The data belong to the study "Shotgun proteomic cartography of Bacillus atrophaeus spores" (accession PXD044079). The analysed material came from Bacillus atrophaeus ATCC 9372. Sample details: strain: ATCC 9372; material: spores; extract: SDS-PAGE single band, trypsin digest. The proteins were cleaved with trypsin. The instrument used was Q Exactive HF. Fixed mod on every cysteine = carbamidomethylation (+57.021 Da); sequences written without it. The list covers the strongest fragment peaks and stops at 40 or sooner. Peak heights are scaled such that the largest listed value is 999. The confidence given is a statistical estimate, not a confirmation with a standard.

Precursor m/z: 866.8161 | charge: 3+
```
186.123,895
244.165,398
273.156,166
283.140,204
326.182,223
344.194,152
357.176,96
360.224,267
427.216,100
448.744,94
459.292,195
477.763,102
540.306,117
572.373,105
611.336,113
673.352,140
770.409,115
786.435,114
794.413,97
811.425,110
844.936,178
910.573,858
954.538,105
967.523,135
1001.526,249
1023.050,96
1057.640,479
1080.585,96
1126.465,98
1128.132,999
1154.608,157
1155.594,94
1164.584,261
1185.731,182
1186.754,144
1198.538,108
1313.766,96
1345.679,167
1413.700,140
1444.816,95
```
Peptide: ASGKPLSELAAEMQKFPQLLVNVK
P(correct): 90%
Modifications: none
Monoisotopic mass: 2597.4251 Da
Mass error: +0.5 ppm
Explained intensity: 68%
Bond coverage: 11 of 23
Source protein: Phosphoglucosamine mutase (glmM, A0ABN3ZIP0)
Protein positions: 354-377
Organism: Bacillus atrophaeus
Neutral mass: 2597.426 Da
Order taken from the database: A1-K4, P5-L6, S7-E8, L9-A10, A11-E12, M13-Q14, P17-L19, N22-K24
Matched peaks: 360.224 = y(3) +NVK | 459.292 = y(4) +V | 572.373 = y(5) +L | 910.573 = y(8) +PQL | 1057.640 = y(9) +F | 1185.731 = y(10) +K | 1444.816 = y(12) +MQ | 1023.050 = y(18)++ | 1128.132 = y(20)++ +PL | 344.194 = b(4) | 770.409 = b(8) | 954.538 = b(10) +LA | 477.763 = b(10)++ | 1154.608 = b(12) +AE | 1413.700 = b(14) +MQ | 844.936 = b(16)++ +KF | 326.182 = b(4)-H2O | 186.123 = int. GK | 273.156 = int. SGK | 427.216 = int. PLSE | 540.306 = int. PLSEL | 611.336 = int. PLSELA